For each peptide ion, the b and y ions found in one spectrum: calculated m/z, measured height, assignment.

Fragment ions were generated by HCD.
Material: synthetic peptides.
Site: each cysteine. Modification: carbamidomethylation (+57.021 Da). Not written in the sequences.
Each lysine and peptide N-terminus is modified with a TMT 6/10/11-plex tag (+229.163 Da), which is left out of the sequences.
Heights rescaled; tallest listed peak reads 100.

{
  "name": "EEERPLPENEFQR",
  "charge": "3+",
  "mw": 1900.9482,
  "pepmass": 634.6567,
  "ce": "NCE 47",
  "mass": [175.119, 303.178, 359.213, 387.203, 435.730, 450.246, 488.255, 492.272, 540.798, 579.289, 605.319, 617.298, 643.336, 662.341, 693.331, 707.857, 726.862, 773.399, 822.374, 864.426, 919.427, 1032.511, 1129.564],
  "relInt": [100, 14, 60, 19, 6, 36, 78, 23, 4, 8, 29, 44, 4, 23, 27, 3, 7, 4, 11, 2, 49, 5, 26],
  "ann": ["y1", "y2", "b1", "b4++", "b5++", "y3", "b2", "b6++", "b7++", "y4", "b8++", "b3", "y10++", "b9++", "y5", "y11++", "b10++", "b4", "y6", "b12++", "y7", "y8", "y9"]
}

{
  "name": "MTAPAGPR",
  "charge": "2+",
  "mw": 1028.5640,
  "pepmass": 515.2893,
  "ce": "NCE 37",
  "mass": [175.119, 272.172, 329.193, 361.211, 462.258, 497.283, 533.295, 568.320, 630.348, 669.368, 701.385, 758.407],
  "relInt": [100, 7, 7, 23, 23, 22, 80, 11, 7, 30, 41, 56],
  "ann": ["y1", "y2", "y3", "b1", "b2", "y5", "b3", "y6", "b4", "y7", "b5", "b6"]
}

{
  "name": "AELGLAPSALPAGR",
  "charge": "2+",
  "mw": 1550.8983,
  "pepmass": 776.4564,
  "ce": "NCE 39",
  "mass": [175.119, 232.140, 301.207, 400.230, 430.250, 513.314, 543.334, 584.352, 600.355, 671.383, 713.440, 768.436, 784.477, 839.473, 952.557, 968.561, 1009.579, 1039.599, 1122.663, 1152.683, 1251.706],
  "relInt": [36, 6, 54, 49, 96, 11, 34, 7, 67, 7, 79, 63, 100, 35, 9, 11, 49, 21, 36, 20, 25],
  "ann": ["y1", "y2", "b1", "y4", "b2", "y5", "b3", "y6", "b4", "y7", "b5", "y8", "b6", "y9", "y10", "b8", "y11", "b9", "y12", "b10", "y13"]
}

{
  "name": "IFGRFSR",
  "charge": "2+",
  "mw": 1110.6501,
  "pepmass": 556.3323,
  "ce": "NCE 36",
  "mass": [175.119, 262.151, 343.254, 352.226, 385.209, 409.219, 425.760, 469.276, 490.323, 622.342, 703.445, 769.410, 850.514],
  "relInt": [100, 10, 67, 26, 4, 17, 10, 57, 21, 12, 15, 48, 5],
  "ann": ["y1", "y2", "b1", "b4++", "y6++", "y3", "b5++", "b6++", "b2", "y5", "b4", "y6", "b5"]
}